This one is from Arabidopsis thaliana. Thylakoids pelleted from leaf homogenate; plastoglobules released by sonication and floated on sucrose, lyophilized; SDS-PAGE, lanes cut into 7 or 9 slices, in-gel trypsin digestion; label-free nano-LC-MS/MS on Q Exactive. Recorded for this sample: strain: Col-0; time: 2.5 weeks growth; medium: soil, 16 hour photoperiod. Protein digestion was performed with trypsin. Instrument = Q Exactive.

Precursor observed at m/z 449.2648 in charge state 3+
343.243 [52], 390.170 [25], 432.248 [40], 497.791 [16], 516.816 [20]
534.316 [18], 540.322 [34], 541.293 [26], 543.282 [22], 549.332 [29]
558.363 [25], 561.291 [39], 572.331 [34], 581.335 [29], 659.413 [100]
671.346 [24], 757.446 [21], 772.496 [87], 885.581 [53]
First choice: ALEM(+15.99)ILTSKPVK (99%)
Precursor error: +2.9 ppm
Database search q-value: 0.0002
Order taken from the database: A1-L2, S8-K12
Assigned peaks:
| m/z | ion |
|---|---|
| 390.170 | LEM(+15.99) internal |
| 516.816 | y9(2+) |
| 549.332 | y10-CH4SO(2+) |
| 558.363 | y5 |
| 572.331 | y10-H2O(2+) |
| 581.335 | y10(2+) |
| 659.413 | y6 |
| 772.496 | y7 |
| 885.581 | y8 |